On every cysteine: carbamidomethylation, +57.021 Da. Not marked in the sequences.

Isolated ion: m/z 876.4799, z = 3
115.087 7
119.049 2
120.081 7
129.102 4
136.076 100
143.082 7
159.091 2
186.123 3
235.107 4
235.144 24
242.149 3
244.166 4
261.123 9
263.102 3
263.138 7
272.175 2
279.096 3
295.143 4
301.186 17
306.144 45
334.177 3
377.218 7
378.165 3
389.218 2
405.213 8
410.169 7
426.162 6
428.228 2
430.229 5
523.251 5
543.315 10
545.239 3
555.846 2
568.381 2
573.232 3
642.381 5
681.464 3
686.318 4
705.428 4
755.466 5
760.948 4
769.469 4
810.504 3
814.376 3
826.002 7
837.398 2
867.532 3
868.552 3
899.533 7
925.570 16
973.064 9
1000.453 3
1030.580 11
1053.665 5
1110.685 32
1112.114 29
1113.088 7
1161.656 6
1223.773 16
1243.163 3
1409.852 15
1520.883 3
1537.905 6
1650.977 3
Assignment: AAYVYDFFLQWIGKGLLVLEGPK
Assignment confidence: 0.99
Formula: C130H191N27O31 | Explained intensity: 89% | Protein's organism: Mus musculus | Residues whose order the peaks leave open: P22-K23
Marked peaks:
* 115.087 = a2
* 120.081 = immonium F
* 129.102 = y1-H2O
* 136.076 = immonium Y
* 143.082 = b2
* 159.091 = immonium W
* 186.123 = internal-GK
* 235.107 = internal-AY
* 235.144 = internal-YV-CO
* 242.149 = internal-LQ
* 244.166 = y2
* 263.102 = internal-DF
* 263.138 = internal-YV
* 279.096 = internal-YD
* 295.143 = internal-FF
* 301.186 = y3
* 306.144 = b3
* 334.177 = internal-AYV
* 377.218 = a4
* 378.165 = internal-VYD
* 389.218 = internal-FLQ
* 405.213 = b4
* 410.169 = internal-DFF
* 428.228 = internal-LQW
* 430.229 = y4
* 523.251 = internal-DFFL
* 543.315 = y5
* 555.846 = y11^2
* 573.232 = internal-YDFF
* 642.381 = y6
* 705.428 = y13^2
* 755.466 = y7
* 760.948 = y14-NH3^2
* 826.002 = y15^2
* 868.552 = y8
* 899.533 = y16^2
* 925.570 = y9
* 973.064 = y17^2
* 1030.580 = y18^2
* 1053.665 = y10
* 1110.685 = y11
* 1112.114 = y19^2
* 1161.656 = y20^2
* 1223.773 = y12
* 1409.852 = y13
* 1520.883 = y14-NH3
* 1537.905 = y14
* 1650.977 = y15

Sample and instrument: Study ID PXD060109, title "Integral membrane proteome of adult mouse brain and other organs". The sample under study is from Mus musculus. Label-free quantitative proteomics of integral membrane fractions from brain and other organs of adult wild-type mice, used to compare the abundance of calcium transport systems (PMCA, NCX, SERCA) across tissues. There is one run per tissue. Membrane preparations extracted with 100 mM Na2CO3 pH 11, pellets solubilized in ComplexioLyte91, short SDS-PAGE, in-gel tryptic digestion; nanoLC C18 reversed-phase, LTQ Orbitrap XL (also Q Exactive HF-X), label-free quantification. Sample conditions: genotype: wild type; material: kidney; extract: integral membrane fraction (carbonate-extracted); time: adult. The peptides result from digestion with trypsin.